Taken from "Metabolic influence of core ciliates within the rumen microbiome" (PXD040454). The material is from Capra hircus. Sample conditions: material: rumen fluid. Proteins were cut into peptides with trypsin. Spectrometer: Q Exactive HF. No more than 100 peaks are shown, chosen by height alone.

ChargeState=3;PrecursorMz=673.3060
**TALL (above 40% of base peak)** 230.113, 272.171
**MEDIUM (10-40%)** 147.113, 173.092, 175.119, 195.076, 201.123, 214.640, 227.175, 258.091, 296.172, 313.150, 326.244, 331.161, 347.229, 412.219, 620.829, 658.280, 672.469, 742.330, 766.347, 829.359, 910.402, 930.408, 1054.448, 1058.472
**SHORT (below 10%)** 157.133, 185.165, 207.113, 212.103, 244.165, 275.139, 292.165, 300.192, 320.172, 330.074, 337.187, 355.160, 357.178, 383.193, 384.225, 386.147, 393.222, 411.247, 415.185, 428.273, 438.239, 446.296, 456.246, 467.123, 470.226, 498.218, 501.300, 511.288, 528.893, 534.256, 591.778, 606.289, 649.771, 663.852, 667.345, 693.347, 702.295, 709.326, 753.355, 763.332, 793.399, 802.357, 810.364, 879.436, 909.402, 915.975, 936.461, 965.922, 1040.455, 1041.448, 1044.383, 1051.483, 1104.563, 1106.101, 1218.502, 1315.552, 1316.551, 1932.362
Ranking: {"TQTVVSSPC[+57.0215]QTSC[+47.9847]YRPR": 0.90}
Theoretical neutral mass: 2016.8993 Da; Error: -1.6 ppm; Share of listed intensity explained: 55%; Bond coverage: 12 of 16
Fragment matches:
272.171 y2
230.113 b2
658.280 y10 2+
930.408 y7
829.359 y6
175.119 y1
296.172 y4 2+
214.640 y3 2+
742.330 y5
313.150 b3-H2O
201.123 int(TV)
331.161 b3
1058.472 y8
258.091 int(PC[+57.0215])
412.219 b4-H2O
212.103 b2-H2O
511.288 b5-H2O
300.192 int(TVV)
649.771 y10-NH3 2+
411.247 y3-NH3
1041.448 y8-NH3
428.273 y3
386.147 int(PC[+57.0215]Q)
1315.552 y10
1218.502 y9
1040.455 y8-H2O
320.172 int(YR)
415.185 y6 2+